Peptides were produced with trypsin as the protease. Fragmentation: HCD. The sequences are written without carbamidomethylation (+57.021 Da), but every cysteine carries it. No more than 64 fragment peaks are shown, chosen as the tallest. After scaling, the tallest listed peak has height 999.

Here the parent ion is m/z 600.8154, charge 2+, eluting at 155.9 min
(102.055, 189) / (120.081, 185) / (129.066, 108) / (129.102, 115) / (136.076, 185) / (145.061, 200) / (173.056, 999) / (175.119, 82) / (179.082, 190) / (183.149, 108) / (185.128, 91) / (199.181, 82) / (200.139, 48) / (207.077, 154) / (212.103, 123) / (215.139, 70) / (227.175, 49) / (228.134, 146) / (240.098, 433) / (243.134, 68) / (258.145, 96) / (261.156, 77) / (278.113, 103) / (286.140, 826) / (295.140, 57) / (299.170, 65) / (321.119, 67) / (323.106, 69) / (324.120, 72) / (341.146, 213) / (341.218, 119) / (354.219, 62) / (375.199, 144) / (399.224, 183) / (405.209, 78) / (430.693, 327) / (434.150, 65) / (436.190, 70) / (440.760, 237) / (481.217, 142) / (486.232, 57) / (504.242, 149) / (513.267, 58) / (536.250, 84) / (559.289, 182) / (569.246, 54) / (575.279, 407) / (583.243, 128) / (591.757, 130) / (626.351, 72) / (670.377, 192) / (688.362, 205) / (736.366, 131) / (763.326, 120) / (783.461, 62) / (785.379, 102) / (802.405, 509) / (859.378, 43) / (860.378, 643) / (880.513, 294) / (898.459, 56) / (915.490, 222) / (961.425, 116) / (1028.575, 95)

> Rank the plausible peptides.
(+43.01)-ELLNLAENNK
Probability correct: 0.99

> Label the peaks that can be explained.
y2 at 261.156; y3 at 375.199; y4 at 504.242; y5 at 575.279; y6 at 688.362; y7 at 802.405; y8 at 915.490; y9 at 1028.575; b1 at 173.056; b2 at 286.140; b3 at 399.224; b4 at 513.267; b5 at 626.351; y1-H2O at 129.102; y4-H2O at 486.232; y7-NH3 at 785.379; y8-NH3 at 898.459; a1 at 145.061; a2 at 258.145; int LA at 185.128; int LL-CO at 199.181; int LN-CO at 200.139; int LL at 227.175; int LN at 228.134; int NLA at 299.170; int LLN at 341.218; imm(E) at 102.055

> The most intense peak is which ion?
m/z 173.056 corresponds to b1, i.e. the first residue (E), charge 1+.

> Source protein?
Deoxyribonuclease TATDN1 (TATDN1, Q6P1N9), residues 95 to 104.